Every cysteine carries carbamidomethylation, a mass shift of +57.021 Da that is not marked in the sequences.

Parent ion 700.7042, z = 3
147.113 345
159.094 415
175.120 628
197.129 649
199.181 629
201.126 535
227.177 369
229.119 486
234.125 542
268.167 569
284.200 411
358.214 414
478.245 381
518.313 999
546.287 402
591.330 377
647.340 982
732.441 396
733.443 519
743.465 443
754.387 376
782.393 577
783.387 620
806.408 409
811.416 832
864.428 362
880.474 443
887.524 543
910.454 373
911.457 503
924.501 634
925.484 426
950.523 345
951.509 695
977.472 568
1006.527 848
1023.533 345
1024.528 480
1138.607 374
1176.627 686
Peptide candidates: {"[Formyl]-AGIAHLYGIAGSTNVTGDQVK": "speculative, 30%"}
Explained peaks:
147.113 345 y1+
159.094 415 none
175.120 628 none
197.129 649 none
199.181 629 none
201.126 535 none
227.177 369 none
229.119 486 none
234.125 542 none
268.167 569 none
284.200 411 none
358.214 414 none
478.245 381 b5+
518.313 999 none
546.287 402 y5+
591.330 377 b6+
647.340 982 y6+
732.441 396 none
733.443 519 none
743.465 443 none
754.387 376 b7+
782.393 577 none
783.387 620 none
806.408 409 b17++
811.416 832 b8+
864.428 362 none
880.474 443 none
887.524 543 none
910.454 373 none
911.457 503 none
924.501 634 b9+
925.484 426 none
950.523 345 none
951.509 695 none
977.472 568 b20++
1006.527 848 none
1023.533 345 none
1024.528 480 none
1138.607 374 none
1176.627 686 none

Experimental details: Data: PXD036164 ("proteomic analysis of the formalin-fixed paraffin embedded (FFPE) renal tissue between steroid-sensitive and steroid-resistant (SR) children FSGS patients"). The sample analysed here came from Homo sapiens. The digest was prepared with trypsin. The spectra come from Q Exactive HF, and fragmentation was by HCD.